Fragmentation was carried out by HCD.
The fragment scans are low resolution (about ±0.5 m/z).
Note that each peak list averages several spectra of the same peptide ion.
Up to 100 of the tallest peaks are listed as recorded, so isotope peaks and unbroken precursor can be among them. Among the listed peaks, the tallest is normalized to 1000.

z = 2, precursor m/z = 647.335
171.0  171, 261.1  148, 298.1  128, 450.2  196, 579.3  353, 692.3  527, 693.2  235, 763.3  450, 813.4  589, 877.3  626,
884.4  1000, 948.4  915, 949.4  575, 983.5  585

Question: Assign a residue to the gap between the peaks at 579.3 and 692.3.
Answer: The spacing comes out at 113.0. That corresponds to leucine or isoleucine (L/I), residue mass 113.1.

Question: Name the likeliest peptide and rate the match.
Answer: VFVANALEM[+15.9949]QR - very strong

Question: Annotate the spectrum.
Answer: y3 at 450.2, y4 at 579.3, y5 at 692.3, y5 M+1 at 693.2, y6 at 763.3, y7 at 877.3, y8 at 948.4, y8 M+1 at 949.4

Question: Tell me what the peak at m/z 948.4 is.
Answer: You are looking at y8 at m/z 948.4, which corresponds to the last 8 residues (ANALEMQR), charge 1+.

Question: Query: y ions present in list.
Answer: y3, y4, y5, y6, y7 and y8.